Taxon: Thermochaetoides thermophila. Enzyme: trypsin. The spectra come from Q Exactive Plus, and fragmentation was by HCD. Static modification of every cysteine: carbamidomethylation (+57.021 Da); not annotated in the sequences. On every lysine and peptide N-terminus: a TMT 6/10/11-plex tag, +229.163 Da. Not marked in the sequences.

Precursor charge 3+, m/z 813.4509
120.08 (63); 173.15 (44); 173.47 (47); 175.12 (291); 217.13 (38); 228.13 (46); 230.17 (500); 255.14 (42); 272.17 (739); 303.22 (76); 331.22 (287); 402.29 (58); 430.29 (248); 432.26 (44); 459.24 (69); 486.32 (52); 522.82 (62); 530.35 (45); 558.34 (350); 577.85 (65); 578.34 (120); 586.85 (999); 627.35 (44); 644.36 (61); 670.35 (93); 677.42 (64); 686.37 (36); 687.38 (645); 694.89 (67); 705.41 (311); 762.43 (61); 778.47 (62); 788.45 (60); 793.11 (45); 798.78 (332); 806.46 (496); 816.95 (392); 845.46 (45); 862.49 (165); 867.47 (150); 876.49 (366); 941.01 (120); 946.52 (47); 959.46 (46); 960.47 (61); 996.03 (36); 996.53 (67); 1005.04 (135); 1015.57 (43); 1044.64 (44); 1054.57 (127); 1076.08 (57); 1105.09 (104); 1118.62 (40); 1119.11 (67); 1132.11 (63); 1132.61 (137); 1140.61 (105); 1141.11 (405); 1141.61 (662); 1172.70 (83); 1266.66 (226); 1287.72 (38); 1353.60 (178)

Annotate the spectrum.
{"y1 +R": 175.12, "y4 +SGL": 432.26, "y7 +PGT": 687.38, "y8 +K": 1044.64, "y8 2+": 522.82, "y9 +Q": 1172.70, "y9 2+": 586.85, "y10 +D": 1287.72, "y10 2+": 644.36, "y11 2+ +T": 694.89, "y13 2+ +PF": 816.95, "y14 2+ +T": 867.47, "y15 2+ +F": 941.01, "y16 2+ +Q": 1005.04, "y17 2+ +V": 1054.57, "b1 +T": 331.22, "b2 +V": 430.29, "b3 +Q": 558.34, "b4 +F": 705.41, "b5 +T": 806.46, "b9": 1266.66, "b11 2+ +QK": 876.49, "b16 2+": 1076.08, "b17 2+ +L": 1132.61, "y7-NH3": 670.35, "y9-H2O 2+": 577.85, "y9-NH3 2+": 578.34, "y16-H2O 2+": 996.03, "y16-NH3 2+": 996.53, "b5-H2O": 788.45, "a1": 303.22, "a2": 402.29, "a3": 530.35, "a4": 677.42, "a5": 778.47, "int VQ": 228.13, "int QK": 486.32, "int PFTDQK": 946.52, "Imm-F": 120.08, "intact tag": 230.17}

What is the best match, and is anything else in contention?
TVQFTPFTDQKPGTSGLR [99%]

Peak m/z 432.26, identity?
The peak at m/z 432.26 is the ion y4, which here means the last 4 residues (SGLR), charge 1+.

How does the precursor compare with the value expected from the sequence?
Expected m/z 813.4530; deviation -2.6 ppm.

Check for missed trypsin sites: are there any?
The peptide contains none.